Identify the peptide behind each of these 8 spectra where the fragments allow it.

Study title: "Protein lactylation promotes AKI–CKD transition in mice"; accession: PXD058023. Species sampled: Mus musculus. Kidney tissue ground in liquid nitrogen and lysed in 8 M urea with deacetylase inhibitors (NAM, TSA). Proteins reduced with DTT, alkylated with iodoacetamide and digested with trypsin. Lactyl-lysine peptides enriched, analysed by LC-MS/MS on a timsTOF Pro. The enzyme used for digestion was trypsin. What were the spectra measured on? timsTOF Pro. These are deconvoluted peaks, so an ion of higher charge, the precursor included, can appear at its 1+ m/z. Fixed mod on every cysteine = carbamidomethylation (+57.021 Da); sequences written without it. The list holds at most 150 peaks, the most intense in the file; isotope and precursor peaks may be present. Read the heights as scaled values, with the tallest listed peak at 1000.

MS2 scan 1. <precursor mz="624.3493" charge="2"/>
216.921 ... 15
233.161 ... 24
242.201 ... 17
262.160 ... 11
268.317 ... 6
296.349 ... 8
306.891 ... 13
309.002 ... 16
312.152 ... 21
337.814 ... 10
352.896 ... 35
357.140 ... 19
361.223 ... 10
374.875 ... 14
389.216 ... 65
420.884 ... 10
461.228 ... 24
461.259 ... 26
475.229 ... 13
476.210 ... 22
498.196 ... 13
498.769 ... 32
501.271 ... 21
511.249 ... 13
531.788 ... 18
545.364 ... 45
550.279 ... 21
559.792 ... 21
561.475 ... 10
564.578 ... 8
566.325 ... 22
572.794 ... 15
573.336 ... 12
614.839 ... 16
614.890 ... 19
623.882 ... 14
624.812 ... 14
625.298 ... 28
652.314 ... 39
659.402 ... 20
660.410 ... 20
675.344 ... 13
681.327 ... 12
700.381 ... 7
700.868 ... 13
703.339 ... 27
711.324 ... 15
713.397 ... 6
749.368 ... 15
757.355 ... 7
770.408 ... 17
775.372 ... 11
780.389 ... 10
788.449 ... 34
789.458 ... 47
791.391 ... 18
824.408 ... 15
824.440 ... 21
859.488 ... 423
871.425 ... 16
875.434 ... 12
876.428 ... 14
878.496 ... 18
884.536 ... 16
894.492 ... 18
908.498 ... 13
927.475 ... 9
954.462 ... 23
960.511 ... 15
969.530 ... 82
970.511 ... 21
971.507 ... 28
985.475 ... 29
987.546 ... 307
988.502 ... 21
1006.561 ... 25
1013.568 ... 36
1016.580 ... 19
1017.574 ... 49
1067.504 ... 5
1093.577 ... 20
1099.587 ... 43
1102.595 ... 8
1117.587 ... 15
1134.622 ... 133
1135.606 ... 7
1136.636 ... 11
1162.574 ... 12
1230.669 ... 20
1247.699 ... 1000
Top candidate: IFQAENAKIK[hydroxyisobutyryl]
Match probability: 0.45
Alternative assignments: IFQAENAK[hydroxyisobutyryl]IK [0.40]
Too few site-determining ions to place the modification firmly.
Source protein: Exocyst complex component 8 (Exoc8, Q6PGF7)
Position in protein: 252-261
Peak labels for the leading candidate:
233.161: a2
361.223: a3
389.216: b3
476.210: int(FQAE)
545.364: y4
659.402: y5
675.344: a6
703.339: b6
757.355: b7-NH3
788.449: y6
859.488: y7
969.530: y8-H2O
970.511: y8-NH3
987.546: y8
1117.587: y9-NH3
1134.622: y9
1247.699: precursor

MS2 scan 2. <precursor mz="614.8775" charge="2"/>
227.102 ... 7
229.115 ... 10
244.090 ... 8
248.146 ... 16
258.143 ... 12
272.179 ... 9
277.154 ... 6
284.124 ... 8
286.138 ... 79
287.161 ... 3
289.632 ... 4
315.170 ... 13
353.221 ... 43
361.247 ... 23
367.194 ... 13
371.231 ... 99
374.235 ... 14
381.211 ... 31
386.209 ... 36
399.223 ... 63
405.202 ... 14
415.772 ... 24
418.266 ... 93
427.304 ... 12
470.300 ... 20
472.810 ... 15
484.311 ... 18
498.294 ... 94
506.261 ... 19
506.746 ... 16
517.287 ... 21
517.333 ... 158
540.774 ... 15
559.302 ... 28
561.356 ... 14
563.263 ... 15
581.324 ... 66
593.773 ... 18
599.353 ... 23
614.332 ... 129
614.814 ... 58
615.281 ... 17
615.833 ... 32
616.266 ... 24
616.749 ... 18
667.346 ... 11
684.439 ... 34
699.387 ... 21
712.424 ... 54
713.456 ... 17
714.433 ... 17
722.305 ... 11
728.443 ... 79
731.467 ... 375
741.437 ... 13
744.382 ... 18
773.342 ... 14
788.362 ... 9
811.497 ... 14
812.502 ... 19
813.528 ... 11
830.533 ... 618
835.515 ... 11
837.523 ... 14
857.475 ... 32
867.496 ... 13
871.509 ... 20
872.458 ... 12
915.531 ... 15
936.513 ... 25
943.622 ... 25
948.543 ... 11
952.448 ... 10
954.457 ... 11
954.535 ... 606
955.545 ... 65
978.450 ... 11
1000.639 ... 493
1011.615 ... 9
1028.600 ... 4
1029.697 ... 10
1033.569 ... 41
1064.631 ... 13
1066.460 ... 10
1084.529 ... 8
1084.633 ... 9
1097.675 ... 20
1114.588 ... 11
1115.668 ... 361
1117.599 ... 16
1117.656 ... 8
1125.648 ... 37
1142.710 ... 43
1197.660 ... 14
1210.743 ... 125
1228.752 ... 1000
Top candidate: IDGLVK[hydroxyisobutyryl]VGTLK
Match probability: 0.90
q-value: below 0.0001
Source protein: Unconventional myosin-VI (Myo6, Q64331)
Position in protein: 837-847
Peak labels:
229.115: b2
258.143: a3
286.138: b3
361.247: y3
371.231: a4
381.211: b4-H2O
399.223: b4
415.772: y7++
418.266: y4
470.300: a5
484.311: int(GLVK[hydroxyisobutyryl])
498.294: b5
517.333: y5
712.424: b6
713.456: y6-H2O
714.433: y6-NH3
731.467: y6
811.497: b7
830.533: y7
943.622: y8
1000.639: y9
1064.631: b10-H2O
1097.675: y10-H2O
1115.668: y10
1228.752: precursor

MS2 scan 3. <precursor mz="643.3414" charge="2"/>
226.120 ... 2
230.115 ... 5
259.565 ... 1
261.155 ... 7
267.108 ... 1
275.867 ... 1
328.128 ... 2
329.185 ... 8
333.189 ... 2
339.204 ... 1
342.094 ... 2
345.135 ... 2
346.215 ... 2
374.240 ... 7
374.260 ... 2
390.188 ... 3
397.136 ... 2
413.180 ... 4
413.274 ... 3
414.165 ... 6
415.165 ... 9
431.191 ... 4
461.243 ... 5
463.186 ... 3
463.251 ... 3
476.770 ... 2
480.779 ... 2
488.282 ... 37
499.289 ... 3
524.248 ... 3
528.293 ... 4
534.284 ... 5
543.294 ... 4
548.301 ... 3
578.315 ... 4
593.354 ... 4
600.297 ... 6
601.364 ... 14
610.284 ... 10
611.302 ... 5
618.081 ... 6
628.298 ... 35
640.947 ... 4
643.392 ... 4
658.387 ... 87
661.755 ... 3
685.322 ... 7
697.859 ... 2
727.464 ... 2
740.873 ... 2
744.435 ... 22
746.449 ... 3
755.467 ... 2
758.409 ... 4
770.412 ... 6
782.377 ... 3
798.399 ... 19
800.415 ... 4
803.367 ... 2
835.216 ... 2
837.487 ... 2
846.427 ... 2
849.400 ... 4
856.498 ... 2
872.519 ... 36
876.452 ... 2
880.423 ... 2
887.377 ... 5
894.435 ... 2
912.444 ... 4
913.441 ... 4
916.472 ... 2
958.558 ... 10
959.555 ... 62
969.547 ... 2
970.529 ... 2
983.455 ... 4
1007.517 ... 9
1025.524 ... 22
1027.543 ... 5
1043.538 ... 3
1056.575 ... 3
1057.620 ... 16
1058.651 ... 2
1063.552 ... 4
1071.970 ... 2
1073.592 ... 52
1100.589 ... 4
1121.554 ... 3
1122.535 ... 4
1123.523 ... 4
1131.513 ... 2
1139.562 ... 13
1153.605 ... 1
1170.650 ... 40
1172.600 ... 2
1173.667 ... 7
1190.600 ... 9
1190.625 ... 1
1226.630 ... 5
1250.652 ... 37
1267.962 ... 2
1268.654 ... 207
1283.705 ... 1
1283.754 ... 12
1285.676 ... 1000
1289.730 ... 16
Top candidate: DPNSK[hydroxyisobutyryl]GLNLNK
Match probability: 0.90
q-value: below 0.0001
Source protein: Glutathione reductase, mitochondrial (Gsr, P47791)
Position in protein: 314-324
Peak labels:
261.155: y2
374.240: y3
397.136: b4-NH3
414.165: b4
488.282: y4
499.289: int(K[hydroxyisobutyryl]GLN)
528.293: y9-H2O++
600.297: a5
601.364: y5
610.284: b5-H2O
628.298: b5
658.387: y6
685.322: b6
798.399: b7
872.519: y7
894.435: b8-H2O
912.444: b8
913.441: b8 isotope
959.555: y8
1007.517: b9-H2O
1025.524: b9
1056.575: y9-NH3
1073.592: y9
1121.554: b10-H2O
1122.535: b10-NH3
1139.562: b10
1170.650: y10
1285.676: precursor

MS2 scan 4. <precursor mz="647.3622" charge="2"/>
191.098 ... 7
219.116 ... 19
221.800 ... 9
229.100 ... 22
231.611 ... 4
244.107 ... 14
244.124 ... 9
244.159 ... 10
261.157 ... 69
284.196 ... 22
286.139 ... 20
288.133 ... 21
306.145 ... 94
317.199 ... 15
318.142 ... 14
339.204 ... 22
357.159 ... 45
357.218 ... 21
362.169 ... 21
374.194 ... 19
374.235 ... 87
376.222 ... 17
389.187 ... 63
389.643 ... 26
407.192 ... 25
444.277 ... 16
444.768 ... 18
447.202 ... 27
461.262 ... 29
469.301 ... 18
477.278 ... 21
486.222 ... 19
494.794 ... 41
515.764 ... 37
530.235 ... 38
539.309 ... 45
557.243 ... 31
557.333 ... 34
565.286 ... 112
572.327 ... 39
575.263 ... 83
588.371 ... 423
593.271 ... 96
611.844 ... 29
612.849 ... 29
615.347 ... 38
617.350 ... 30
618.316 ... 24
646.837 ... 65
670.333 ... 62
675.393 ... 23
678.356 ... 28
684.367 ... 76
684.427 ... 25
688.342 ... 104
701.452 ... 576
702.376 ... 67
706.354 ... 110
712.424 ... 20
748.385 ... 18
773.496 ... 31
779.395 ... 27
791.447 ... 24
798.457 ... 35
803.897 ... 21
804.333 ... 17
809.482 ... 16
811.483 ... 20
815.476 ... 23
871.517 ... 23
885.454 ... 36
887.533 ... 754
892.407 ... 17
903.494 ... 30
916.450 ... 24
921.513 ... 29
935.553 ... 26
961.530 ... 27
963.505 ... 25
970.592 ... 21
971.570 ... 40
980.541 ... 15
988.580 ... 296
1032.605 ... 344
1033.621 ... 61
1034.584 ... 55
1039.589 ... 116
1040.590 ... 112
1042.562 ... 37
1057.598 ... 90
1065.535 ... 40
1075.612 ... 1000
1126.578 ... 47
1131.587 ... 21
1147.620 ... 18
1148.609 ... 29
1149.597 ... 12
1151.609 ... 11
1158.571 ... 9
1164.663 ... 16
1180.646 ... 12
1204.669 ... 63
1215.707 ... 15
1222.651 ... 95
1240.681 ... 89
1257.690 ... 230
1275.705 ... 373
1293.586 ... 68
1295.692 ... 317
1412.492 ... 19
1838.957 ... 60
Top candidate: AFSTWLK[hydroxyisobutyryl]LNK
Match probability: 0.90
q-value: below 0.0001
Source protein: Moesin (Msn, P26041)
Position in protein: 54-63
Peak labels:
261.157: y2
288.133: b3-H2O
306.145: b3
374.235: y3
407.192: b4
494.794: y7++
575.263: b5-H2O
588.371: y4
593.271: b5
611.844: y9++
615.347: int(TWLK[hydroxyisobutyryl])
678.356: a6
684.427: y5-NH3
688.342: b6-H2O
701.452: y5
706.354: b6
887.533: y6
988.580: y7
1057.598: y8-H2O
1075.612: y8
1147.620: b9
1204.669: y9-H2O

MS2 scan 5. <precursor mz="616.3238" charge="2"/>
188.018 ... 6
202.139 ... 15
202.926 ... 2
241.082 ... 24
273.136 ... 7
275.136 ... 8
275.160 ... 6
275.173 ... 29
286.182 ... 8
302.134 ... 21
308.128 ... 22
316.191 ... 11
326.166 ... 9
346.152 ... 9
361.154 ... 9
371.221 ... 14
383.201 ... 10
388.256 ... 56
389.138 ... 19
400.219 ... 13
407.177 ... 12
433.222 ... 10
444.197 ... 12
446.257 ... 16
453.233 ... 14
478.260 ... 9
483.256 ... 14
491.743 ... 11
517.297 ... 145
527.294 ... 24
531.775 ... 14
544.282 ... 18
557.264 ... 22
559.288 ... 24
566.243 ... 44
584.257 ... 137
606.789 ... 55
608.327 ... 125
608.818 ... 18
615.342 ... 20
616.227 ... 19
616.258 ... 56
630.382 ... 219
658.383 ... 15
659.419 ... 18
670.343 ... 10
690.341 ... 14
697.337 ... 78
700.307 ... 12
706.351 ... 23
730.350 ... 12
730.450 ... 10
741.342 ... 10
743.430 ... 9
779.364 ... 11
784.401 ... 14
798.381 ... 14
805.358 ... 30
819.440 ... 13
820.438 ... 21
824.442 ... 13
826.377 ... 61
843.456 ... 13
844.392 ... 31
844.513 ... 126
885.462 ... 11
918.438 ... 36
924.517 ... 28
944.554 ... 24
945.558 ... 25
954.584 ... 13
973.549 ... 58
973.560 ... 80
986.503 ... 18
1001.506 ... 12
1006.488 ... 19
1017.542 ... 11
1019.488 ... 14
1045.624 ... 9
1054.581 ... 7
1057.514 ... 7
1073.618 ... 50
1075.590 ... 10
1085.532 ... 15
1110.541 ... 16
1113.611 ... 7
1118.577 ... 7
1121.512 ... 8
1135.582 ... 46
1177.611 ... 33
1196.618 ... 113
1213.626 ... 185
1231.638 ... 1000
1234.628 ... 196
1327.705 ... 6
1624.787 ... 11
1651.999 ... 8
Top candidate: EEEK[hydroxyisobutyryl]LELQK
Match probability: 0.90
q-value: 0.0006
Source protein: U5 small nuclear ribonucleoprotein 200 kDa helicase (Snrnp200, Q6P4T2)
Position in protein: 1031-1039
Peak labels:
241.082: b2-H2O
275.173: y2
388.256: y3
517.297: y4
584.257: b4-H2O
630.382: y5
697.337: b5-H2O
826.377: b6-H2O
844.392: b6
844.513: y6
973.560: y7
1085.532: b8
1231.638: precursor

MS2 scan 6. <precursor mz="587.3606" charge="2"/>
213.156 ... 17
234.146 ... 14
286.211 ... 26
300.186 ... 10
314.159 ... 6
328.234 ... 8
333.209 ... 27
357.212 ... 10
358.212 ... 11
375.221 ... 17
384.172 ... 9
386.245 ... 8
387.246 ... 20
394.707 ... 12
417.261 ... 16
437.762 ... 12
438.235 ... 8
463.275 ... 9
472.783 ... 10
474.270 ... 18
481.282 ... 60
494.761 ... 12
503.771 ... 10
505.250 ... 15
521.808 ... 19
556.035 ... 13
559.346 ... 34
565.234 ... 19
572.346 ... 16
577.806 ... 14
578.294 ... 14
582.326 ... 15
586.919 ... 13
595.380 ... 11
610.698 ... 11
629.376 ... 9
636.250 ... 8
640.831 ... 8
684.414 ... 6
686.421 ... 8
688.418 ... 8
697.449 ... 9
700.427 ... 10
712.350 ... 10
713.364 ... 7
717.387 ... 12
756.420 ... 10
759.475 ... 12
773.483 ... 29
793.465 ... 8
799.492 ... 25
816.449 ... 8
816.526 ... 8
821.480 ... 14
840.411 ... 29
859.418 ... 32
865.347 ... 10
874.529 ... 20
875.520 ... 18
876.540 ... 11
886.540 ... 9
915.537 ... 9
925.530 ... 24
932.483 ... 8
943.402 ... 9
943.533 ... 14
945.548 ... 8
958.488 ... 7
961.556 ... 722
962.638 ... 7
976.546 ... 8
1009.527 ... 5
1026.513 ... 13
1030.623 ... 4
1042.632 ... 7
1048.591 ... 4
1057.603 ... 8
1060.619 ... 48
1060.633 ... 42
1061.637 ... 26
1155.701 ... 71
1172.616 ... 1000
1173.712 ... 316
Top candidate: IVSTK[hydroxyisobutyryl]AILDK
Match probability: 0.90
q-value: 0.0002
Peak labels:
213.156: b2
300.186: b3
357.212: y3-H2O
375.221: y3
387.246: y6++
437.762: y7++
481.282: y8++
521.808: y9-H2O++
559.346: y5
686.421: b6
773.483: y6
799.492: b7
874.529: y7
943.533: y8-H2O
961.556: y8
1042.632: y9-H2O
1060.619: y9
1173.712: precursor

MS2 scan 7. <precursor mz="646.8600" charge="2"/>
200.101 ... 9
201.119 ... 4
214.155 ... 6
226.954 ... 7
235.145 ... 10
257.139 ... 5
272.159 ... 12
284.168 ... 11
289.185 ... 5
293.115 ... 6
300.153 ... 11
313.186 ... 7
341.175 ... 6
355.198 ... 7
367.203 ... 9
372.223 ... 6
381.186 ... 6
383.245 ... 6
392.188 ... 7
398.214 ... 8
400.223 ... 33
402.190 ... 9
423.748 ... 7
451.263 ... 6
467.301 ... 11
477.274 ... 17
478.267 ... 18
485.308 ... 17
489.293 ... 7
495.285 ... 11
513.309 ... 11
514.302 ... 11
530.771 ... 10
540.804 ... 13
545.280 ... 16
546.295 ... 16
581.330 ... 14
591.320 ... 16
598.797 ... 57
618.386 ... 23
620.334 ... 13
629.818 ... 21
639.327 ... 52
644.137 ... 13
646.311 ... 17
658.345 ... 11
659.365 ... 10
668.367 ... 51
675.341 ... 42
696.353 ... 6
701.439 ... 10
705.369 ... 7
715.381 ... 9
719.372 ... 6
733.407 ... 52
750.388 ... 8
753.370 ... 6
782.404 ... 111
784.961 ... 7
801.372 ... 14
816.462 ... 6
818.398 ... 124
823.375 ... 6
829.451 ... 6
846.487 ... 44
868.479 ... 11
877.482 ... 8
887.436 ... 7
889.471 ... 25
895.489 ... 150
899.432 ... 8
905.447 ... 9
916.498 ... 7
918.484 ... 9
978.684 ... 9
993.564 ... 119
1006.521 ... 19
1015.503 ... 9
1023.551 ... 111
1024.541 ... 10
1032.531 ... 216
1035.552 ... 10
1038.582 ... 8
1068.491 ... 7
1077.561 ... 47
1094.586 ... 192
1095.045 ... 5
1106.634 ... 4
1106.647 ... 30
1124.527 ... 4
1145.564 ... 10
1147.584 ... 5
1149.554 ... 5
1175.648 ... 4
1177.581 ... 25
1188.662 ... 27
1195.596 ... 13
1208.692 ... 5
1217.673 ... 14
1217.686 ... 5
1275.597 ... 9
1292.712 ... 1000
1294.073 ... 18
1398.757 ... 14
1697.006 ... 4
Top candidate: GEIFLDEK[hydroxyisobutyryl]KK
Match probability: 0.20
Alternative assignments: GEIFLDEKK[hydroxyisobutyryl]K [0.15]
Too few site-determining ions to place the modification firmly.
Peak labels for the leading candidate:
272.159: a3
300.153: b3
367.203: y5++
423.748: y6++
618.386: y4
675.341: b6
733.407: y5
829.451: y6-NH3
846.487: y6
993.564: y7
1106.647: y8
1217.673: y9-H2O
1292.712: precursor

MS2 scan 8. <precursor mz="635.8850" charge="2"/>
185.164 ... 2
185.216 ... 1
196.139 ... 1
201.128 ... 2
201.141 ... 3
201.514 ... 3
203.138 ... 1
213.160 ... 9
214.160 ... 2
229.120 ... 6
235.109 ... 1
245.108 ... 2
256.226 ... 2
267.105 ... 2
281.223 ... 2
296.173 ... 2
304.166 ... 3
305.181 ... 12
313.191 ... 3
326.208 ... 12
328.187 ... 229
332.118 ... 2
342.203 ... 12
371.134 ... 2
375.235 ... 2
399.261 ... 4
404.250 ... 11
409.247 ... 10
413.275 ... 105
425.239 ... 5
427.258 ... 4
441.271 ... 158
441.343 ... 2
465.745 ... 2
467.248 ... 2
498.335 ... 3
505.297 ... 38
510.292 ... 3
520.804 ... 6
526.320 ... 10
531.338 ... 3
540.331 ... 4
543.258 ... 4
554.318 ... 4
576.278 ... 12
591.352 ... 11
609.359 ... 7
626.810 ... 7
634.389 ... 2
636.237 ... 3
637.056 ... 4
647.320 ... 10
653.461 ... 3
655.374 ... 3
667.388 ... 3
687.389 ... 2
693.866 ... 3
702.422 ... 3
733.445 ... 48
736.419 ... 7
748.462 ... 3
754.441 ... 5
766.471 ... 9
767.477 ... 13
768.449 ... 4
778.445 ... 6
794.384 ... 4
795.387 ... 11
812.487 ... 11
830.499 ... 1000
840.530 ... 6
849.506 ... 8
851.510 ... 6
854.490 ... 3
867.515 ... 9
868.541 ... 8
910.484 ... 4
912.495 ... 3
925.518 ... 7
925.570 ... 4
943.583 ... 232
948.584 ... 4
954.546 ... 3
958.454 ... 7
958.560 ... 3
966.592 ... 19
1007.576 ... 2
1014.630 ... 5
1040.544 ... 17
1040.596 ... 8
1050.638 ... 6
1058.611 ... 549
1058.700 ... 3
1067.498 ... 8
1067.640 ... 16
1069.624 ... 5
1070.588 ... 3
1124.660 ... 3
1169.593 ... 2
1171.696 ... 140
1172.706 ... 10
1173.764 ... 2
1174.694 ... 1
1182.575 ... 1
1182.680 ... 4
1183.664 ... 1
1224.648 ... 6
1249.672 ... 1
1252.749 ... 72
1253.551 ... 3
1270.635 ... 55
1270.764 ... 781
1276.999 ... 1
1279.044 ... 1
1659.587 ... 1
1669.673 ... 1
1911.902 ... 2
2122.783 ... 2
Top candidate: VIDLRAELK[hydroxyisobutyryl]K
Match probability: 0.35
Peak labels:
185.164: a2
213.160: b2
328.187: b3
413.275: a4
441.271: b4
520.804: y8-H2O++
554.318: b9-NH3++
812.487: y6-H2O
830.499: y6
925.570: y7-H2O
943.583: y7
1040.596: y8-H2O
1058.611: y8
1124.660: b9
1171.696: y9
1172.706: y9 isotope
1270.764: precursor